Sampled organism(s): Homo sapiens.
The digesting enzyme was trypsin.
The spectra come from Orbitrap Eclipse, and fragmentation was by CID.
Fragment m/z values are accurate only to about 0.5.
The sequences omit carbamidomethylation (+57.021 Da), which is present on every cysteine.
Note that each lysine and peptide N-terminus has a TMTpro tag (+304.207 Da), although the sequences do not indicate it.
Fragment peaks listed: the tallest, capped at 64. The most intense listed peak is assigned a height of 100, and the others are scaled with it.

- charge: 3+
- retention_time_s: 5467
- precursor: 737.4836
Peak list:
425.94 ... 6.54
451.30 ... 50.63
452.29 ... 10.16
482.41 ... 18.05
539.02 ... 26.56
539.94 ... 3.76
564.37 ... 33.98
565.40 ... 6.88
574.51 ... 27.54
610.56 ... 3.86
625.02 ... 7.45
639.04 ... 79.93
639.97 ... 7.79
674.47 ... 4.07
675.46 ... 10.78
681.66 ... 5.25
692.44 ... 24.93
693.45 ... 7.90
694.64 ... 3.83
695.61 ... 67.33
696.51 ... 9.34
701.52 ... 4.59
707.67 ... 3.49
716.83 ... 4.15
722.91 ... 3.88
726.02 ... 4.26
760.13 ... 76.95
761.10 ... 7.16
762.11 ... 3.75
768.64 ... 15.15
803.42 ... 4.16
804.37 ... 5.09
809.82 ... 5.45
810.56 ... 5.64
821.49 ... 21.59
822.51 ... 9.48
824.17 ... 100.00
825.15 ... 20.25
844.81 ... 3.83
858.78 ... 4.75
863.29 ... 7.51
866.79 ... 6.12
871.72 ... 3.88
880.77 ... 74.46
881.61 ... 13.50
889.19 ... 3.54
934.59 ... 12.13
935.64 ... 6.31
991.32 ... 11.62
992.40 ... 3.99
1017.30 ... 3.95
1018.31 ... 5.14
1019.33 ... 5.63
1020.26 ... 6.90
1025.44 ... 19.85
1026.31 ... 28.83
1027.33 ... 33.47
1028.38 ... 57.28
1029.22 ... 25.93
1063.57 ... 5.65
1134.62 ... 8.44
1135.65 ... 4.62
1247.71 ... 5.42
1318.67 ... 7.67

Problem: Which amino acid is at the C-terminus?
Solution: K, that is, lysine.

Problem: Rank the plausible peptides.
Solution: KILLAELEQLK
How sure: confident, 99%

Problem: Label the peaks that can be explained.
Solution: y1+ (451.30), y2+ (564.37), y3+ (692.44), y4+ (821.49), y5+ (934.59), y6+ (1063.57), y7+ (1134.62), y8+ (1247.71), b2++ (425.94), b3++ (482.41), b4++ (539.02), b5++ (574.51), b6++ (639.04), b7++ (695.61), b8++ (760.13), b9++ (824.17), b10++ (880.77), y3-H2O+ (674.47), y3-NH3+ (675.46), y4-H2O+ (803.42), y1+ isotope (452.29), y3+ isotope (693.45), y4+ isotope (822.51), y7+ isotope (1135.65)

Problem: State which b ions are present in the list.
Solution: b2, b3, b4, b5, b6, b7, b8, b9 and b10.

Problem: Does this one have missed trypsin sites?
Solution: n = 1; after K1.

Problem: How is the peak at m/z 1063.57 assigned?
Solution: m/z: 1063.57 | Ion: y6+ | Description: the last 6 residues (ELEQLK), charge 1+

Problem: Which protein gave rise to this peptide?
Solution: Vimentin (VIM, P08670), residues 129 to 139.